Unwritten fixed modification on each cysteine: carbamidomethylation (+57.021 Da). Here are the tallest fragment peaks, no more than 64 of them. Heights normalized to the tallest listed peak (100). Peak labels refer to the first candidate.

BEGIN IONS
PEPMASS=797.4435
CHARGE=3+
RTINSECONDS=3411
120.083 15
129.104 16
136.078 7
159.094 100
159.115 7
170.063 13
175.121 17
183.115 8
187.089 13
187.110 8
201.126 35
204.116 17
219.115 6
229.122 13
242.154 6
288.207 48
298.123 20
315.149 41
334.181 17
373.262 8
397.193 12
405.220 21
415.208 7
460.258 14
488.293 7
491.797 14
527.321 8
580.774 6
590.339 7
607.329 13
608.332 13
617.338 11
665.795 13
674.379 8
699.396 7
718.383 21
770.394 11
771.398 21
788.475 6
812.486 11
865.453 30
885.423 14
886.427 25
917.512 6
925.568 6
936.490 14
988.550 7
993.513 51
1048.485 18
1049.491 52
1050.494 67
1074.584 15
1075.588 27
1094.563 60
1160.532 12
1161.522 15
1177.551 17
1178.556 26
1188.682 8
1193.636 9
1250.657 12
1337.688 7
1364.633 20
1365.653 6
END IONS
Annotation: 175.121 y1+ +R | 373.262 y3+ +VV | 488.293 y4+ +D | 617.338 y5+ +E | 718.383 y6+ +T | 865.453 y7+ +F | 936.490 y8+ +A | 993.513 y9+ +G | 1094.563 y10+ +T | 1193.636 y11+ +V | 1250.657 y12+ +G | 1337.688 y13+ +S | 242.154 b2+ +QL | 699.396 b6+ | 812.486 b7+ +L | 925.568 b8+ +I | 491.797 b9++ +G | 527.321 b10++ +A | 590.339 b12-H2O++ | 120.083 immonium F
Proposed peptide: QLKPTMLIGASGVTGAFTEDVVR (99%)
Modified residues: none | Theoretical neutral mass: 2389.2675 Da | Mass error: +17.2 ppm | Share of listed intensity explained: 27% | Bond coverage: 17 of 22 | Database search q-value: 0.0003 | Measured neutral mass: 2389.309 Da | Order not fixed by the main ion series: Q1-L2, K3-M6
Looks chimeric with: EVWQYDYFGDLR, charge 2, m/z 795.88; its peaks: 229.122 b2+ | 288.207 y2+ | 460.258 y4+ | 607.329 y5+ | 770.394 y6+ | 885.423 y7+ | 1048.485 y8+

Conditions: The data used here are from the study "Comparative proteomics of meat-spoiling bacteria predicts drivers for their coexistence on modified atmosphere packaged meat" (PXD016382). The sample: material: bacterial cells; medium: meat simulation medium; time: exponential growth phase. The digestion used trypsin. Spectra from Q Exactive HF-X, fragmentation method HCD.